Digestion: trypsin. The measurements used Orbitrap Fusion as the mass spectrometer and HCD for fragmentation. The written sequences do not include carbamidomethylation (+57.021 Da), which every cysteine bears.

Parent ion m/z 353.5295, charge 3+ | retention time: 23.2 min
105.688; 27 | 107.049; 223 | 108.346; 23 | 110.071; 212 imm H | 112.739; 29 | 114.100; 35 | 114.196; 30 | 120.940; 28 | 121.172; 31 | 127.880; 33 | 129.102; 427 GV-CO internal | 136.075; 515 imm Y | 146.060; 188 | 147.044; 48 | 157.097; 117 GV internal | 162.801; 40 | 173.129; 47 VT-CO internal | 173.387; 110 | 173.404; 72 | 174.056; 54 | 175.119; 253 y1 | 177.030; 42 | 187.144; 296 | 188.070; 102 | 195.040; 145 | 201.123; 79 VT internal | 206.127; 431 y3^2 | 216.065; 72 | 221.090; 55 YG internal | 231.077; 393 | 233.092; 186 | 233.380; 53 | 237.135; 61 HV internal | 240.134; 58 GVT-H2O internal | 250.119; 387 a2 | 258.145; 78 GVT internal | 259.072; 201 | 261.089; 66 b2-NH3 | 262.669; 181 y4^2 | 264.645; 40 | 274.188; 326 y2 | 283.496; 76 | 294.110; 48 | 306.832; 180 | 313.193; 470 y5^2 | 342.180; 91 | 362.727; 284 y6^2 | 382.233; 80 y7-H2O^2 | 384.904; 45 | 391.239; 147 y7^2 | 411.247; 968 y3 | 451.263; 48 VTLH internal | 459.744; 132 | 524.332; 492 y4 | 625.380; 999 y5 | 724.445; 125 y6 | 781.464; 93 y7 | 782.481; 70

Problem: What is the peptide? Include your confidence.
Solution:
1. NYGVTLHVR - firm

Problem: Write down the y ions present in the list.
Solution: y1, y2, y3, y4, y5, y6 and y7.